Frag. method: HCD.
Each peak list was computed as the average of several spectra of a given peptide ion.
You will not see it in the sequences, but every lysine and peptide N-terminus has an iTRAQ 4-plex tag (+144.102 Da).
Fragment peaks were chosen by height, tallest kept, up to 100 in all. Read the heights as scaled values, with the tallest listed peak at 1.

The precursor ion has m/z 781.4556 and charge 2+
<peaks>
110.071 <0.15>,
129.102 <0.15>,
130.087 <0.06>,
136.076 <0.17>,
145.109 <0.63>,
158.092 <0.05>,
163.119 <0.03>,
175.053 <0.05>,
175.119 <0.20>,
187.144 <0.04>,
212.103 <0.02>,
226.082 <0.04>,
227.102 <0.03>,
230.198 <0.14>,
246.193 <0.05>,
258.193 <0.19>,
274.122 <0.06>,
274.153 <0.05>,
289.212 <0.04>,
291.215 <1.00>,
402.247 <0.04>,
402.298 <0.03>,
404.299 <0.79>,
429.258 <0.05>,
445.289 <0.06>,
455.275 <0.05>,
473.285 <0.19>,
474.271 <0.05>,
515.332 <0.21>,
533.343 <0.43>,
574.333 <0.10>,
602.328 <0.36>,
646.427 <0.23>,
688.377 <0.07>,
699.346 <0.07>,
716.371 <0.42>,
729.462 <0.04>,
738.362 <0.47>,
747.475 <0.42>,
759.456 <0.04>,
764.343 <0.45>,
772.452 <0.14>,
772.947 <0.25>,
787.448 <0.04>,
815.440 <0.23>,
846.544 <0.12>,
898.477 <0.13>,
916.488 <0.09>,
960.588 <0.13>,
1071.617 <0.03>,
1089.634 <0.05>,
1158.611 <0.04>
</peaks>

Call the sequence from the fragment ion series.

The precursor is at m/z 781.4556, its charge is 2+, and its neutral mass is 1560.897 Da.

Reading the y ions from the C-terminus, with water plus a proton (19.018) as the start:
y1 291.215: +272.197 = K(+144.10)
y2 404.299: +113.084 = L/I
y3 533.343: +129.044 = E
y4 646.427: +113.084 = L/I
y5 747.475: +101.048 = T
y6 846.544: +99.069 = V
y7 960.588: +114.044 = N
y8 1089.634: +129.046 = E
Delta mass, final y ion to intact peptide (MH+): 472.27 = a gap of unknown composition

b series, read from the N-terminus, beginning at a proton (1.007):
b1 258.193: +257.186 = L/I with the terminal +144.10
b3 473.285: +215.092 = a gap, perhaps N + T, or Q + S
b4 602.328: +129.043 = E
b5 716.371: +114.043 = N
b6 815.440: +99.069 = V
b7 916.488: +101.048 = T
b9 1158.611: +242.123 = a gap, perhaps E + L/I
Difference between MH+ less water and the last b ion: 385.28 = a gap, perhaps K(+144.10) + L/I

Partial sequence: L[215.092]ENVTLELK. L stands for leucine or isoleucine, which have the same mass.

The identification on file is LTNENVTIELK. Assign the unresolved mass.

Gap 215.092 -> TN (215.091)
The whole peptide comes to 1560.897 Da, against 1560.897 measured.

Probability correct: 0.99
Marked peaks: 145.11 is whole tag | 230.20 is a1 | 258.19 is b1 | 291.22 is y1 | 404.30 is y2 | 445.29 is a3 | 455.28 is b3-H2O | 473.29 is b3 | 515.33 is y3-H2O | 533.34 is y3 | 574.33 is a4 | 602.33 is b4 | 646.43 is y4 | 688.38 is a5 | 699.35 is b5-NH3 | 716.37 is b5 | 729.46 is y5-H2O | 747.48 is y5 | 772.45 is precursor-H2O++ | 772.95 is precursor-NH3++ | 787.45 is a6 | 815.44 is b6 | 846.54 is y6 | 898.48 is b7-H2O | 916.49 is b7 | 960.59 is y7 | 1071.62 is y8-H2O | 1089.63 is y8 | 1158.61 is b9